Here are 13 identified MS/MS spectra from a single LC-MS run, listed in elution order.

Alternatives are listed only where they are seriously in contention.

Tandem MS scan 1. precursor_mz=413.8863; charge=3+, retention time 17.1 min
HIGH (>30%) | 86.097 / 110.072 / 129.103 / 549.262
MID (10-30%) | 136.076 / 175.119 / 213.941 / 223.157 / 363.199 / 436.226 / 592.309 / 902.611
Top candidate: HIAGGVGVGESTR, probability 0.90
Error: +0.3 ppm
Labelled peaks: y1 175.119; y3 363.199; y5 549.262; b5 436.226; b7 592.309; a2 223.157; immonium L/I 86.097; immonium H 110.072

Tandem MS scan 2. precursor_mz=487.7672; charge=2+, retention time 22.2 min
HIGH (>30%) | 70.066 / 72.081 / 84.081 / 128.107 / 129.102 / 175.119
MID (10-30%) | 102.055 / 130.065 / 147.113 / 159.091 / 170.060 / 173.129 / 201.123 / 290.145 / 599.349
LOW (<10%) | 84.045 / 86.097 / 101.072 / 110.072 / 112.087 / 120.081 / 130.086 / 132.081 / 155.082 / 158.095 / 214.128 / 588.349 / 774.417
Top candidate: VTDAVSGVAR, probability 0.90
Error: +0.6 ppm
Labelled peaks: y1 175.119; y6 588.349; y8 774.417; b2 201.123; y1-17 158.095; a2 173.129; immonium V 72.081; immonium R-17 112.087

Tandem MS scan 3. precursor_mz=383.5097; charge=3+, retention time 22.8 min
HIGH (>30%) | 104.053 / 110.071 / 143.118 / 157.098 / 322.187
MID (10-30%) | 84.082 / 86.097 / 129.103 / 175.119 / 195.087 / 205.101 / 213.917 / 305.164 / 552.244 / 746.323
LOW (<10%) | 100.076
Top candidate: VATMGHDDFR, probability 0.90
Error: -0.7 ppm
Labelled peaks: y1 175.119; y2 322.187; y4 552.244; y6 746.323; y2-17 305.164; a2 143.118; int. GH 195.087; immonium M 104.053; immonium H 110.071

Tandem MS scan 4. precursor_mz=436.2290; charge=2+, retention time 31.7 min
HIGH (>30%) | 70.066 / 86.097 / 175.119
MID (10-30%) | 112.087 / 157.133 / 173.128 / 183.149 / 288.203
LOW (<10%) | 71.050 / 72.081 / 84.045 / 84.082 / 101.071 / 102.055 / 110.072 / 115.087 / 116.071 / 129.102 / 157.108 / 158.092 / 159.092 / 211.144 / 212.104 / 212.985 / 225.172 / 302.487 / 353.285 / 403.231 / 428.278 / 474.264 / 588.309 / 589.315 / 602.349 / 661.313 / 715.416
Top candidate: PLEEDLR, probability 0.95
Error: -1.4 ppm
Labelled peaks: y1 175.119; y2 288.203; y3 403.231; y5 661.313; b2 211.144; y1-18 157.108; y1-17 158.092; a2 183.149; immonium P 70.066; immonium E-18 84.045; immonium L/I 86.097; immonium E 102.055; immonium R-17 112.087

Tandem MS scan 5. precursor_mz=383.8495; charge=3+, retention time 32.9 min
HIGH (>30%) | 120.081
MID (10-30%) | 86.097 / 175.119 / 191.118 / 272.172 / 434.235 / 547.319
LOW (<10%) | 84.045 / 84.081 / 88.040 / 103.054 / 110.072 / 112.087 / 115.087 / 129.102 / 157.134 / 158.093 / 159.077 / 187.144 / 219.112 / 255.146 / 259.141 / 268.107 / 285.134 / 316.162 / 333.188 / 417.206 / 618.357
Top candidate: FHTETFDPR, probability 0.90
Error: +1.4 ppm
Labelled peaks: y1 175.119; y2 272.172; b2 285.134; y1-17 158.093; y2-17 255.146; immonium E-18 84.045; immonium D 88.040; immonium H 110.072; immonium R-17 112.087; immonium F 120.081
Likely also present: FAITGTR (2+), giving b2 219.112; y3 333.188; y4 434.235; y5 547.319; y6 618.357

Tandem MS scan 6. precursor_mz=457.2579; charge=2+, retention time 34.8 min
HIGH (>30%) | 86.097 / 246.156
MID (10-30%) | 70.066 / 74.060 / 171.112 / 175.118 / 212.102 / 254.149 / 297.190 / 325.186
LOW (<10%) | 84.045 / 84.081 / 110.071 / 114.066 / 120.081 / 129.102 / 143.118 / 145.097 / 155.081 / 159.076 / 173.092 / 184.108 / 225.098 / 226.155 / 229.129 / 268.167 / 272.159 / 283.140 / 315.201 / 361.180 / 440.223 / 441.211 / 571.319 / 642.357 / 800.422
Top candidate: LGTALPDAR, probability 0.99
Error: -1.8 ppm
Labelled peaks: y1 175.118; y2 246.156; y3 361.180; y5 571.319; y6 642.357; y8 800.422; b2 171.112; b3 272.159; y2-17 229.129; y4-18 440.223; y4-17 441.211; b3-18 254.149; b4-18 325.186; a2 143.118; int. TA-28 145.097; int. TA-18 155.081; int. GT 159.076; int. TA 173.092; immonium P 70.066; immonium T 74.060; immonium L/I 86.097

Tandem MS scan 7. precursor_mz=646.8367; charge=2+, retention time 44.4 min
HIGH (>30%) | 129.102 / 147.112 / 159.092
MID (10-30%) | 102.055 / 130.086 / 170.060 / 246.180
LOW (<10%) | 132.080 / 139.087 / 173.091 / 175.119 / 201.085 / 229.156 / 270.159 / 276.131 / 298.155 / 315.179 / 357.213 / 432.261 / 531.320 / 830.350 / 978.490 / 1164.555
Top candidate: KWFQDNVEVK, probability 0.90
Error: +2.1 ppm
Labelled peaks: y1 147.112; y2 246.180; y8 978.490; y9 1164.555; b2 315.179; y1-18 129.102; y1-17 130.086; y2-17 229.156; y3-18 357.213; b2-17 298.155; int. FQ 276.131; immonium E 102.055; immonium W 159.092

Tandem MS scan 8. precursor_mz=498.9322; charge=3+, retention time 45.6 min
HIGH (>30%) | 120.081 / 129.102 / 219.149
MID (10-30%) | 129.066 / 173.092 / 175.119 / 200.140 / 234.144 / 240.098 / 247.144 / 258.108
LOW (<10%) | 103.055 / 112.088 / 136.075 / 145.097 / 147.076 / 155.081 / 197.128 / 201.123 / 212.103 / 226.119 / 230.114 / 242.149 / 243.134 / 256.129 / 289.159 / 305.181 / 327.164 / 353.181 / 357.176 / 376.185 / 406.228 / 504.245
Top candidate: FVEQLQTATATAKS, probability 0.90
Error: +1.5 ppm
Labelled peaks: y2 234.144; y3 305.181; y4 406.228; b2 247.144; b3 376.185; b4 504.245; a2 219.149; int. TA-28 145.097; int. TA-18 155.081; int. TA 173.092; int. AK 200.140; int. QT-18 212.103; int. QT 230.114; int. EQ-18 240.098; int. QL 242.149; int. EQ 258.108; int. VEQ 357.176; immonium F 120.081

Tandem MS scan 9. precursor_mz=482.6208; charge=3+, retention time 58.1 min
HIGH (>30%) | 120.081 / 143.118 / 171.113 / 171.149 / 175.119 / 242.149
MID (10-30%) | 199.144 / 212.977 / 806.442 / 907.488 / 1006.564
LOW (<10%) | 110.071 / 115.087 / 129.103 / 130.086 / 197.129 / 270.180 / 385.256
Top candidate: VAAVVVTFNRLEK, probability 0.90
Error: +0.3 ppm
Labelled peaks: y6 806.442; y7 907.488; y8 1006.564; b2 171.113; b3 242.149; y1-18 129.103; y1-17 130.086; a2 143.118; int. VV-28 171.149; int. VV 199.144; int. AVV 270.180; immonium F 120.081

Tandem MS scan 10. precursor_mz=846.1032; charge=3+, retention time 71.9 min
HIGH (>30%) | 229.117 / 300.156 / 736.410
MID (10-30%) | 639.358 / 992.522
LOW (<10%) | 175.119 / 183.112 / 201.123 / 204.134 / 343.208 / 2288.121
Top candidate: LDALGVNYYHGELVGAQPPAQPAR, probability 0.90
Error: +0.3 ppm
Labelled peaks: y1 175.119; y3 343.208; y6 639.358; y7 736.410; y10 992.522; b2 229.117; b3 300.156; a2 201.123

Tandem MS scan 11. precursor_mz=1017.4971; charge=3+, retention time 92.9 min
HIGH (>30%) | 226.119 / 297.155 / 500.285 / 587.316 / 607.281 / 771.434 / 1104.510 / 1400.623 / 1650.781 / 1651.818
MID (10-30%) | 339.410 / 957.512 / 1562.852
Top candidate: RGTYEPAEAEPQAPSYQAFWALSPVER, probability 0.90
Error: +4.1 ppm
Labelled peaks: y4 500.285; y5 587.316; y7 771.434; y8 957.512; b5 607.281; b10 1104.510; b13 1400.623; int. PQ 226.119; int. PQA 297.155

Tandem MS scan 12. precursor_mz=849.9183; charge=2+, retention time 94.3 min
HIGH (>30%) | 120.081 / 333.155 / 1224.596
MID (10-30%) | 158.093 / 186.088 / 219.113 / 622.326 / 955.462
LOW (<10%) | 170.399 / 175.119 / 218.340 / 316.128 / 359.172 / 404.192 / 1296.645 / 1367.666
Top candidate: NAFAAPTAAFDAAFSAR, probability 0.90
Error: +3.5 ppm
Labelled peaks: y1 175.119; y6 622.326; y9 955.462; y12 1224.596; b2 186.088; b3 333.155; b4 404.192; b3-17 316.128; a2 158.093; int. AF 219.113; immonium F 120.081

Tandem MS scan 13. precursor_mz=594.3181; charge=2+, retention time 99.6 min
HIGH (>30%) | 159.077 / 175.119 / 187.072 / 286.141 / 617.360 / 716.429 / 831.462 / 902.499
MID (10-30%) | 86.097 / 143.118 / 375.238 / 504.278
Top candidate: DAVADVIESLR, probability 0.99
Error: +1.9 ppm
Labelled peaks: y1 175.119; y3 375.238; y4 504.278; y5 617.360; y6 716.429; y7 831.462; y8 902.499; b2 187.072; b3 286.141; a2 159.077; immonium L/I 86.097

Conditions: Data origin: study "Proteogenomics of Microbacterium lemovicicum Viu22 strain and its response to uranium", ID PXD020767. Sampled organism(s): Microbacterium sp. LEw-1055. The sample: strain: Viu22. Peptides were generated by digestion with trypsin. Data were collected on Q Exactive HF.